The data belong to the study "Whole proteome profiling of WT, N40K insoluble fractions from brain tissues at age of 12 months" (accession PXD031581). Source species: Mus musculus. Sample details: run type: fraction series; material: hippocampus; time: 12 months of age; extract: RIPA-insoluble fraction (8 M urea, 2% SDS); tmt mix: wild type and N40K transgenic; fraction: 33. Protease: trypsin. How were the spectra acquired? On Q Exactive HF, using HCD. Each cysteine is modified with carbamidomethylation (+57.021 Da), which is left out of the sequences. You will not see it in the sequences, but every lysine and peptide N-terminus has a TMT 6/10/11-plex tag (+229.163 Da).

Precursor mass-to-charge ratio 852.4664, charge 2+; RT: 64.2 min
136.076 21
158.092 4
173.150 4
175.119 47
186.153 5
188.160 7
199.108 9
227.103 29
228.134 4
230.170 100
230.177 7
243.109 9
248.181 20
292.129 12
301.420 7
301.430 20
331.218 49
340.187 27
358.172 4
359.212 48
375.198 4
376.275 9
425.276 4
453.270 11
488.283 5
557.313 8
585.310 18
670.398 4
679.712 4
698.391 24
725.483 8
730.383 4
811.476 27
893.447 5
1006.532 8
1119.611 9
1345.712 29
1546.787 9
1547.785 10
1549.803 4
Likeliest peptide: EPELLYQNIAER
P(correct): 99%
Runners-up: none found
Error: +5.3 ppm | Intensity explained: 81% | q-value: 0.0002 | Residues whose order the peaks leave open: P2-E3, Q7-N8, A10-E11
Marked peaks:
136.076 21 imm. Y
158.092 4 y1-17
173.150 4 ?
175.119 47 y1
186.153 5 ?
188.160 7 ?
199.108 9 internal-PE-28
227.103 29 internal-PE
228.134 4 internal-NI
230.170 100 cleaved tag
230.177 7 ?
243.109 9 internal-QN
248.181 20 ?
292.129 12 internal-YQ
301.420 7 ?
301.430 20 ?
331.218 49 a1
340.187 27 internal-PEL
358.172 4 y3-17
359.212 48 b1
375.198 4 y3
376.275 9 ?
425.276 4 ?
453.270 11 internal-PELL
488.283 5 y4
557.313 8 a3
585.310 18 b3
670.398 4 a4
679.712 4 ?
698.391 24 b4
725.483 8 ?
730.383 4 y6
811.476 27 b5
893.447 5 y7
1006.532 8 y8
1119.611 9 y9
1345.712 29 y11
1546.787 9 ?
1547.785 10 ?
1549.803 4 ?